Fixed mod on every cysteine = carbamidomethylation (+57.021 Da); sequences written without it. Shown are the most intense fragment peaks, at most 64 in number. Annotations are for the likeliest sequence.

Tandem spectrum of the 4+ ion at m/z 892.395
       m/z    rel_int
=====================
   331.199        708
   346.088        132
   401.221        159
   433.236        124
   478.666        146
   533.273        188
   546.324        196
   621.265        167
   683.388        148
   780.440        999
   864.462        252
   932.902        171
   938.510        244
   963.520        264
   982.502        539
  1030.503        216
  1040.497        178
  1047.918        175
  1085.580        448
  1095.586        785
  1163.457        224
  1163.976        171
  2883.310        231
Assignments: 331.199 is y3+, 346.088 is int(DDD), 533.273 is b5+, 546.324 is y5+, 683.388 is y6+, 780.440 is y7+, 932.902 is y17++, 938.510 is y9+, 982.502 is b10+, 1047.918 is y19++, 1085.580 is y10+, 1095.586 is b11+
Sequence: KSPYGPPPTGLFDDDDGDDDDDFFSAPHSKPSK
Conf.: very likely
PTMs: none; Elemental formula: C157H220N38O58; Theoretical neutral mass: 3565.5434 Da; Matched intensity: 69%; Cleavages seen: 11 of 32; Neutral mass: 3565.551 Da; Order not fixed by the main ion series: K1-G5, P6-G10, F12-D14, G17-F23, S25-A26, S29-K30, P31-K33

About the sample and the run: Sampled organism(s): Homo sapiens. Recorded for this sample: material: cultured colon cancer cells; method: Q Exactive LC-MS/MS. Protease: trypsin. Fragmentation: HCD.